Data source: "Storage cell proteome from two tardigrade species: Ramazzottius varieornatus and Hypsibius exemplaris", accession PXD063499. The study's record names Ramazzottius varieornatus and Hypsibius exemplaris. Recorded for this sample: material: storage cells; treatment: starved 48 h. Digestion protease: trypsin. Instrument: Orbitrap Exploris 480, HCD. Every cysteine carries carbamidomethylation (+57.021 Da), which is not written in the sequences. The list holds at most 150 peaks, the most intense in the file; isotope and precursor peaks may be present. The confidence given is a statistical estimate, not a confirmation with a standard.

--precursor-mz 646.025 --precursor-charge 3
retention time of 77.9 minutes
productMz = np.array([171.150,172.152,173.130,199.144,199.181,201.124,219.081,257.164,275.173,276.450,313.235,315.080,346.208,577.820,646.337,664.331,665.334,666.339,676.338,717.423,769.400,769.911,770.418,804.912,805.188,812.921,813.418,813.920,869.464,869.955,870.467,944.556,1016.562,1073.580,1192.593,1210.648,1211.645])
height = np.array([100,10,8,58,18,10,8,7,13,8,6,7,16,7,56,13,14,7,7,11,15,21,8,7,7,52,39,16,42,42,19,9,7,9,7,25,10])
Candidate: VVISGGNVGHDELLSLAQK
Confidence: 0.90
Modified residues: none
Calculated monoisotopic mass: 1935.0425 Da
Intensity explained: 60%
Bonds covered: 7 of 18
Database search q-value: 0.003
Measured neutral mass: 1935.053 Da
Residues whose order the peaks leave open: G5-V8, G9-H10, D11-L16, Q18-K19
Fragment ions: 171.150 (a(2)), 199.144 (b(2)), 812.921 (y(16)²⁺), 869.464 (y(17)²⁺), 813.418 (y(16)²⁺ M+1), 1210.648 (y(11)), 346.208 (y(3)), 813.920 (y(16)²⁺ M+2), 769.400 (y(15)²⁺), 275.173 (y(2)), 201.124 (internal IS), 1211.645 (y(11) M+1), 172.152 (a(2) M+1), 173.130 (internal IS-CO), 257.164 (y(2)-H2O), 1016.562 (y(9))